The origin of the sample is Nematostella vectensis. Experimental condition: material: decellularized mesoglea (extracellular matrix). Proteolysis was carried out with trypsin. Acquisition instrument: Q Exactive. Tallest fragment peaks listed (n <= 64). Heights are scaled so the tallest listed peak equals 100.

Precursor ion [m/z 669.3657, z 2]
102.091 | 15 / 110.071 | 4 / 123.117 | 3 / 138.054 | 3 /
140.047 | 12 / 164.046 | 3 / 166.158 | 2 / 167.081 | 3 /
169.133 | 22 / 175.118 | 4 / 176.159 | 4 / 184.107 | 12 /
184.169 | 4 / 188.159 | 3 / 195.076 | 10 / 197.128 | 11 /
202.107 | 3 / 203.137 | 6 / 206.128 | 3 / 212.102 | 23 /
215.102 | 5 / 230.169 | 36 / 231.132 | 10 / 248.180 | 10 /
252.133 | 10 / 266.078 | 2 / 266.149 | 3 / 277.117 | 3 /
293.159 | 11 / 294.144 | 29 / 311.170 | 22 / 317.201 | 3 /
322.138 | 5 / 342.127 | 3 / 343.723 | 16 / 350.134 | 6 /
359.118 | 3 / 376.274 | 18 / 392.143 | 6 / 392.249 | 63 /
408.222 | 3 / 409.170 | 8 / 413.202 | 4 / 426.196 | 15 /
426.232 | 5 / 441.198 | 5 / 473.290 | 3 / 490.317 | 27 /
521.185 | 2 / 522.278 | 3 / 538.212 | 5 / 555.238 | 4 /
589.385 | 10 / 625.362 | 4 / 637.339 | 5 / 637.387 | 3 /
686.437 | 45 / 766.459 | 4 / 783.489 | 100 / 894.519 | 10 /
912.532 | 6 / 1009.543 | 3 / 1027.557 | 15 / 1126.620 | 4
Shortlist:
1) NPVDEPPVNK[+229.1629]: 99%
Calculated mass: 1336.7190 Da | Precursor error: -1.6 ppm | Intensity explained: 75% | Bond coverage: 8 of 9 | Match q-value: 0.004 | From protein: Calponin-homology (CH) domain-containing protein (NEMVEDRAFT_v1g239614, A7RNL3) | Residues: 1971-1980 | Organism: Nematostella vectensis
Peak labels: 169.133 -> internal PV-CO, 184.107 -> a2, 195.076 -> b2-NH3, 197.128 -> internal PV, 212.102 -> b2, 215.102 -> internal VD, 230.169 -> cleaved tag, 293.159 -> b3-H2O, 294.144 -> b3-NH3, 311.170 -> b3, 342.127 -> internal DEP, 376.274 -> y1, 392.249 -> y5 2+, 408.222 -> internal PPVN, 409.170 -> b4-NH3, 426.196 -> b4, 441.198 -> internal PVDE, 473.290 -> y2-NH3, 490.317 -> y2, 538.212 -> b5-NH3, 555.238 -> b5, 589.385 -> y3, 686.437 -> y4, 766.459 -> y5-NH3, 783.489 -> y5, 894.519 -> y6-H2O, 912.532 -> y6, 1009.543 -> y7-H2O, 1027.557 -> y7, 1126.620 -> y8